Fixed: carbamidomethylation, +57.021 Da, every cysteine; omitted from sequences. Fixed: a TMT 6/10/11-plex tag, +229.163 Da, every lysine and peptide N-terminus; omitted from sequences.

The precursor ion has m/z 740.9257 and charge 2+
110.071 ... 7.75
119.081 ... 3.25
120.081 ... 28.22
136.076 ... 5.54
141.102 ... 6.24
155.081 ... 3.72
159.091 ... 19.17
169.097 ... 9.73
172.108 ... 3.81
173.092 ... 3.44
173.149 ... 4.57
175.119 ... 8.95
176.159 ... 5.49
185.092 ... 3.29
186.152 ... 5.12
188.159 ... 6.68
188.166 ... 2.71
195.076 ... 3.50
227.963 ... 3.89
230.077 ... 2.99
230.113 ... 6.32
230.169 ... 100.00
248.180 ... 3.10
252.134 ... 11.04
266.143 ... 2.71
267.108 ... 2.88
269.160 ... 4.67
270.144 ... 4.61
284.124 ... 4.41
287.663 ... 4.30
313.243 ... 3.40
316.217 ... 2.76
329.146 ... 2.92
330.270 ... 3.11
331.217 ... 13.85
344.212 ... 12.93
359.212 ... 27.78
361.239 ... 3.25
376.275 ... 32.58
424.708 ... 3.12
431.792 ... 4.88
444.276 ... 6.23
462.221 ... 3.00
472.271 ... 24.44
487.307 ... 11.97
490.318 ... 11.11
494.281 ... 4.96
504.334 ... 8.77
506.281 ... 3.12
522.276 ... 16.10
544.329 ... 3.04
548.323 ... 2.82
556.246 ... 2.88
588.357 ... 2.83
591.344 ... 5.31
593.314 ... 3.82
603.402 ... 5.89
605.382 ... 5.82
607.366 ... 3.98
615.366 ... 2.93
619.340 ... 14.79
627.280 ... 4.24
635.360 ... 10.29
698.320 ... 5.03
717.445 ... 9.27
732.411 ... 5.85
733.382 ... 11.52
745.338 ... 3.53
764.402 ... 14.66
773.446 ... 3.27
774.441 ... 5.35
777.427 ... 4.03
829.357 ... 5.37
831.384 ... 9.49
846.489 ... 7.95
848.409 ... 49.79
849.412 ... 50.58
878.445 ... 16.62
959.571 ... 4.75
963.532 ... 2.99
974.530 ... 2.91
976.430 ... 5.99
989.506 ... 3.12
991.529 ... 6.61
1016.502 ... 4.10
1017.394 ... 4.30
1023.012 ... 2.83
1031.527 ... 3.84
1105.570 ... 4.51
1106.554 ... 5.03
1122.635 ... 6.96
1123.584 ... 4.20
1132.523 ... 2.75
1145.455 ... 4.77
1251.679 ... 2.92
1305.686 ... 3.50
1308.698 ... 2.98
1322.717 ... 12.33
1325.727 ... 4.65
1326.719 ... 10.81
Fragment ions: [(376.275, "y1 +K"), (490.318, "y2 +N"), (603.402, "y3 +L"), (717.445, "y4 +N"), (846.489, "y5 +E"), (959.571, "y6 +L"), (1122.635, "y7 +Y"), (359.212, "b1 +E"), (522.276, "b2 +Y"), (635.360, "b3 +L"), (764.402, "b4 +E"), (878.445, "b5 +N"), (991.529, "b6 +L"), (1105.570, "b7 +N"), (331.217, "a1"), (494.281, "a2"), (607.366, "a3"), (963.532, "a6"), (732.411, "p-NH3 2+"), (136.076, "Y immonium"), (230.169, "tag ion")]
Peptide candidates:
#1 EYLENLNK: high
Elemental formula: C61[13C]8H111N13[15N]2O20 | Backbone bonds with an ion: 7 of 7 | Source protein: Angiotensin-converting enzyme (Ance, Q10714) | Protein positions: 27-34 | Measured neutral mass: 1479.837 Da

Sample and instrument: Species: Drosophila melanogaster. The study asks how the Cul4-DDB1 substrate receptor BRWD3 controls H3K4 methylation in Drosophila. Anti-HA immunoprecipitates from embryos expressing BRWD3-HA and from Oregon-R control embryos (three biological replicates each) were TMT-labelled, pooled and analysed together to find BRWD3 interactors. Conditions of this sample: material: embryos; time: 18-24 h after egg laying; extract: anti-HA immunoprecipitation; mixed conditions: BRWD3-HA IP and Oregon-R control IP, 3 replicates each. Protein cleavage by trypsin. MS instrument: Orbitrap Fusion | fragmentation: HCD.